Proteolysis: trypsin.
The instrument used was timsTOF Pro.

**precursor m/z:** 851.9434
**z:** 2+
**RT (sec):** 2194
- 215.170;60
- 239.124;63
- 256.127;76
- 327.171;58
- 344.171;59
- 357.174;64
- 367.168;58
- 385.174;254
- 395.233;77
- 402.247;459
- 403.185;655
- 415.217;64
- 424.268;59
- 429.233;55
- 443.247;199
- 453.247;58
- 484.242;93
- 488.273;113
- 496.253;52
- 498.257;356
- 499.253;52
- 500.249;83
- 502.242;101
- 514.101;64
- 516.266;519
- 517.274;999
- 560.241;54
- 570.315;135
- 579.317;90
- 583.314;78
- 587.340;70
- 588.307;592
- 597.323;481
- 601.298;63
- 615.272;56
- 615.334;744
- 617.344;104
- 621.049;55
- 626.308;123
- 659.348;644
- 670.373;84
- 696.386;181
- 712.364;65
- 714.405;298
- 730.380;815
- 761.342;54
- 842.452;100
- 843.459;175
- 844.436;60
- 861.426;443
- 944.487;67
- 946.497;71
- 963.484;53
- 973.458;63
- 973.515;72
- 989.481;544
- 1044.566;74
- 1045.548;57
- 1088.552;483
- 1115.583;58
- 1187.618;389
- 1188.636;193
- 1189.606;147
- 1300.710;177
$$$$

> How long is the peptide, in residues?
Peptide length = 17 residues.

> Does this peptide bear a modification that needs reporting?
Yes. Reportable: deamidation on N13.

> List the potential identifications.
TATEIVVQMAAAN[+0.9840]GIGR - almost certain

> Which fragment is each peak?
256.127 = b3-H2O, 357.174 = int. AN[+0.9840]GI, 385.174 = b4-H2O, 402.247 = y4, 403.185 = b4, 415.217 = int. ATEI, 443.247 = int. TEIV, 488.273 = a5, 498.257 = b5-H2O, 500.249 = y5-NH3, 516.266 = b5, 517.274 = y5, 587.340 = a6, 588.307 = y6, 597.323 = b6-H2O, 615.334 = b6, 659.348 = y7, 696.386 = b7-H2O, 714.405 = b7, 730.380 = y8, 842.452 = b8, 861.426 = y9, 973.515 = b9, 989.481 = y10, 1088.552 = y11, 1115.583 = b11, 1187.618 = y12, 1300.710 = y13

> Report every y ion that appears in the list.
y4, y5, y6, y7, y8, y9, y10, y11, y12 and y13.

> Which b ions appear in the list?
b4, b5, b6, b7, b8, b9 and b11.

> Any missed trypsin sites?
The peptide contains none.